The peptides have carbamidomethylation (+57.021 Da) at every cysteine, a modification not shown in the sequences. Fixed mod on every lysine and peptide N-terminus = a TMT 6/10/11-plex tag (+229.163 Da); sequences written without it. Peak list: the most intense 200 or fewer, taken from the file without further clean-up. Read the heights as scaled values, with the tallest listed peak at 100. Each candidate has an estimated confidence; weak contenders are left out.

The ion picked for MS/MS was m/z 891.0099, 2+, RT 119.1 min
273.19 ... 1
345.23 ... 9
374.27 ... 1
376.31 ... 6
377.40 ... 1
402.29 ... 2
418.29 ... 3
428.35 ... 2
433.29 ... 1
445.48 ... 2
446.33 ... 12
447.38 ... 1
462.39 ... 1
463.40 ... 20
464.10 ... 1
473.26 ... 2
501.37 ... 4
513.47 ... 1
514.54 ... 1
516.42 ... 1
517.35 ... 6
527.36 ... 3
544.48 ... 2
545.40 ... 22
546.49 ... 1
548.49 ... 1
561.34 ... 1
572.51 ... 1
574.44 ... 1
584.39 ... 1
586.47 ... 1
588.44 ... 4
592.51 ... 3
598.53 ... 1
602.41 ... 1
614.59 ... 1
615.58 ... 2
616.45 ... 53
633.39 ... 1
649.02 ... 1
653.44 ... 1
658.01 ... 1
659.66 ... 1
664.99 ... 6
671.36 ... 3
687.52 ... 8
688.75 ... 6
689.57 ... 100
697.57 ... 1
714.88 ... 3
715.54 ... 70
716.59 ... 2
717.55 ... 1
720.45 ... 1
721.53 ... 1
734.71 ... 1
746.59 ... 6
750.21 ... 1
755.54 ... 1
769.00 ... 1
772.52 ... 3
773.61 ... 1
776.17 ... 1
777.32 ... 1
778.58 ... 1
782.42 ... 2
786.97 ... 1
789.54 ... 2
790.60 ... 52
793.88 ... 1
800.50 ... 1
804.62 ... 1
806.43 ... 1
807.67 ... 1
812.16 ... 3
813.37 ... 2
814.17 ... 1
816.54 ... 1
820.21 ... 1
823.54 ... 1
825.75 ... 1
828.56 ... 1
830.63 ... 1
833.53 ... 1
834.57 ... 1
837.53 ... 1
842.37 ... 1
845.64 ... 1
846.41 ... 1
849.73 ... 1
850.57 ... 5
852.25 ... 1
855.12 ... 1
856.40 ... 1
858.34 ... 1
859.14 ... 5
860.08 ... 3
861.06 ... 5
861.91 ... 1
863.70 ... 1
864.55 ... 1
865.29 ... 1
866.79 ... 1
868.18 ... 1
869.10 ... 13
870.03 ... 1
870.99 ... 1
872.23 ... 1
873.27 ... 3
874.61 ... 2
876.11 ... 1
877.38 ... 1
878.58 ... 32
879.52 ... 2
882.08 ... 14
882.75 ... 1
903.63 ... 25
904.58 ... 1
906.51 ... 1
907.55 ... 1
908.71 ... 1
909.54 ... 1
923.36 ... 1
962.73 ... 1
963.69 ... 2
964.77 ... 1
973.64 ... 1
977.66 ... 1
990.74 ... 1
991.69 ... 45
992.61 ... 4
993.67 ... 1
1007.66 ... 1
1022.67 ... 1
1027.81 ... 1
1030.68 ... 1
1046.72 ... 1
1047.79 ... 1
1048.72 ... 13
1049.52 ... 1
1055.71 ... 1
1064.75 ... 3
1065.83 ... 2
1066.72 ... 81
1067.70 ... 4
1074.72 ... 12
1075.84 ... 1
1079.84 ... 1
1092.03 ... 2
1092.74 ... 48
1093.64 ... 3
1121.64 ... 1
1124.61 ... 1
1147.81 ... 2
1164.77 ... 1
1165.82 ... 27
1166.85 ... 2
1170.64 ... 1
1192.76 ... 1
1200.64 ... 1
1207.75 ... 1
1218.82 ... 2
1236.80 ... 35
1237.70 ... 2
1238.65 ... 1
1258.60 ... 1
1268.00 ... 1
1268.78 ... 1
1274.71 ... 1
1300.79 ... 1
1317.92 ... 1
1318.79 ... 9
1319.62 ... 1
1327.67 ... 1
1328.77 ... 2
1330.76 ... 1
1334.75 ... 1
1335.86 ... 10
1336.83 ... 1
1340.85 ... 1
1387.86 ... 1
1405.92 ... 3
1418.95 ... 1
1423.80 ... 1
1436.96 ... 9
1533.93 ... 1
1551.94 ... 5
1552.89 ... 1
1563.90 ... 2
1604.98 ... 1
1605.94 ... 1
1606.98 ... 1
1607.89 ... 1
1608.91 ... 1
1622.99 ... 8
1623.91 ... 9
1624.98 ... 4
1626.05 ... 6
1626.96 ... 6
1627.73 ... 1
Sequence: DTVAVYLTPESK
Confidence: 0.99
Other candidates: none
Formula: C75[13C]8H135N15[15N]2O25
Calculated monoisotopic mass: 1780.0024 Da
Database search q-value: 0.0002
From protein: Exocyst complex component 2 (EXOC2, Q96KP1)
Residues: 863-874
Order not shown by the fragments: none
Annotation: 689.57 -> y4 | 1066.72 -> y7 | 715.54 -> b5 | 616.45 -> b4 | 790.60 -> y5 | 1092.74 -> b8 | 991.69 -> b7 | 1236.80 -> y9 | 878.58 -> b6 | 1165.82 -> y8 | 903.63 -> y6 | 545.40 -> b3 | 463.40 -> y2 | 882.08 -> parent-18^2 | 1048.72 -> y7-18 | 446.33 -> b2 | 1074.72 -> b8-18 | 1335.86 -> y10 | 1436.96 -> y11 | 1318.79 -> b10 | 345.23 -> b1 | 687.52 -> a5 | 517.35 -> a3 | 376.31 -> y1 | 850.57 -> a6 | 1067.70 -> y7 iso1 | 992.61 -> b7 iso1 | 588.44 -> a4 | 592.51 -> y3 | 1093.64 -> b8 iso1 | 418.29 -> a2 | 527.36 -> b3-18 | 1064.75 -> a8 | 772.52 -> y5-18 | 1405.92 -> b11 | 1166.85 -> y8 iso1 | 879.52 -> b6 iso1 | 963.69 -> a7 | 1237.70 -> y9 iso1 | 716.59 -> b5 iso1 | 904.58 -> y6 iso1 | 1075.84 -> b8-18 iso1 | 773.61 -> y5-18 iso1 | 546.49 -> b3 iso1 | 447.38 -> b2 iso1 | 1336.83 -> y10 iso1 | 1319.62 -> b10 iso1 | 377.40 -> y1 iso1

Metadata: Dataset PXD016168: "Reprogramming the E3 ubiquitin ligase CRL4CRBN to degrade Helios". Origin (species): Homo sapiens. Recorded for this sample: run type: fraction series; strain: Jurkat; material: cells; health: T-cell acute lymphoblastic leukemia cell line; time: 4 hours; tmt channels: vehicle (DMSO) x3, ALV1 1 µM, ALV2 1 µM; fraction: 20. Cleavage enzyme: trypsin. MS instrument: Orbitrap Fusion Lumos | fragmentation: CID. Low-resolution MS/MS; allow 0.5 m/z on fragment masses.